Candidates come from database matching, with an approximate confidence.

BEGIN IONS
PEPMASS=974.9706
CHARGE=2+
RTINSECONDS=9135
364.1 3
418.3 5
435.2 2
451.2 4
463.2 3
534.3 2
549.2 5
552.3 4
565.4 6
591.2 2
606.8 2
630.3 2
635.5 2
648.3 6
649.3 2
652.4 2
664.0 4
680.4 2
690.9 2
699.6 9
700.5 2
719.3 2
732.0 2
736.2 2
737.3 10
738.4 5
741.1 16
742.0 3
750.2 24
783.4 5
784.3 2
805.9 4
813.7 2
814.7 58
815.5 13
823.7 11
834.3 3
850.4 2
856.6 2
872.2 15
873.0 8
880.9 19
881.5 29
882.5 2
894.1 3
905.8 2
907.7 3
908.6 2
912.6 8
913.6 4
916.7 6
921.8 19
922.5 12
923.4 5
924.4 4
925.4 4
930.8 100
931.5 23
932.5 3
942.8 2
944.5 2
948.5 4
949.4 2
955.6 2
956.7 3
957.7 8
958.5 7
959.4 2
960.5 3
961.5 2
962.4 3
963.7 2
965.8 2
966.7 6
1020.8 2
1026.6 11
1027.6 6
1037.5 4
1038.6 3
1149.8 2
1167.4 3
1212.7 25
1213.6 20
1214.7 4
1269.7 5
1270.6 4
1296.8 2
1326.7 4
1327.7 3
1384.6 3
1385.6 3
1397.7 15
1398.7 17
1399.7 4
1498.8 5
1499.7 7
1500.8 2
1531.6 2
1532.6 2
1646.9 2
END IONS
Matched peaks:
451.2,y(4)+
552.3,y(5)+ +T
680.4,y(7)+ +GA
737.3,y(8)+ +G
1037.5,y(10)+ +NW
1384.6,y(13)+ +SME
1531.6,y(14)+ +F
418.3,b(1)+ +[TMTpro]-L
565.4,b(2)+ +F
783.4,b(4)+ +SM
912.6,b(5)+ +E
1026.6,b(6)+ +N
1212.7,b(7)+ +W
1269.7,b(8)+ +G
1326.7,b(9)+ +G
1397.7,b(10)+ +A
1498.8,b(11)+ +T
738.4,y(8)+ 13C
784.3,b(4)+ 13C
913.6,b(5)+ 13C
1027.6,b(6)+ 13C
1038.6,y(10)+ 13C
1213.6,b(7)+ 13C
1270.6,b(8)+ 13C
1327.7,b(9)+ 13C
1385.6,y(13)+ 13C
1398.7,b(10)+ 13C
1532.6,y(14)+ 13C
Likeliest peptide: [TMTpro]-LFSMENWGGATFDVA [confident]
Theoretical neutral mass: 1947.9361 Da
Share of listed intensity explained: 26%
Source protein: Pyruvate carboxylase, mitochondrial (PC, P11498)
Protein's organism: Homo sapiens
Order taken from the database: S3-M4, F12-A15

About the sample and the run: This one is from Homo sapiens. Conditions of this sample: strain: HEK293A; material: cells; extract: streptavidin pulldown of biotinylated proteins; multiplexed conditions: Galphaq(Q209L)-TurboID, Galphaq(wild type)-TurboID, TurboID-CaaX control. Cleaved with trypsin. These are CID spectra acquired on Orbitrap Fusion. Fragment masses are of low resolution, good to about 0.5 m/z.